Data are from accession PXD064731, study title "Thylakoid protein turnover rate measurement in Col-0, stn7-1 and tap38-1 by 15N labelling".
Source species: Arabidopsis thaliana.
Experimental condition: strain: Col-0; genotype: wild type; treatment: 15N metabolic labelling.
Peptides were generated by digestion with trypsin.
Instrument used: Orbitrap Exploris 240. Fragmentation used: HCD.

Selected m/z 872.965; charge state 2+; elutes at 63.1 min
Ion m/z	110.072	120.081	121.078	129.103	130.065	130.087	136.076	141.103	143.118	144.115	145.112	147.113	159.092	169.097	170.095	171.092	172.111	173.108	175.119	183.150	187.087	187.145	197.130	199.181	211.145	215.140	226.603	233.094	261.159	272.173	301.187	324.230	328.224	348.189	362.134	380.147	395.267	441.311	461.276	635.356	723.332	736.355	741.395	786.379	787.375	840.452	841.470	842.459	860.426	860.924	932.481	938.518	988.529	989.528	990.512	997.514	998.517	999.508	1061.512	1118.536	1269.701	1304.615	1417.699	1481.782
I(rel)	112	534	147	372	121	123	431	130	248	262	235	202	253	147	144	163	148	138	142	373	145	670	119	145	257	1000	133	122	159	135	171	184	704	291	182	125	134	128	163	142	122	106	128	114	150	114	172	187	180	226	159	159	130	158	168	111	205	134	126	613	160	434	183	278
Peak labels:
y1	147.113
y2	261.159
y3	348.189
y4	461.276
y8	932.481
y9	1061.512
y10	1118.536
y11	1304.615
y12	1417.699
b2	215.140
b3	328.224
b4	441.311
y1-H2O	129.103
y1-NH3	130.087
b2-H2O	197.130
a2	187.145
imm W	159.092
Proposed peptides:
#1 TLILWGEDDQIISNK - 99%
Modifications: none; Theoretical neutral mass: 1743.9043 Da; Share of listed intensity explained: 41%; Bond coverage: 10 of 14; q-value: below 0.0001; Order taken from the database: T1-L2, D8-I11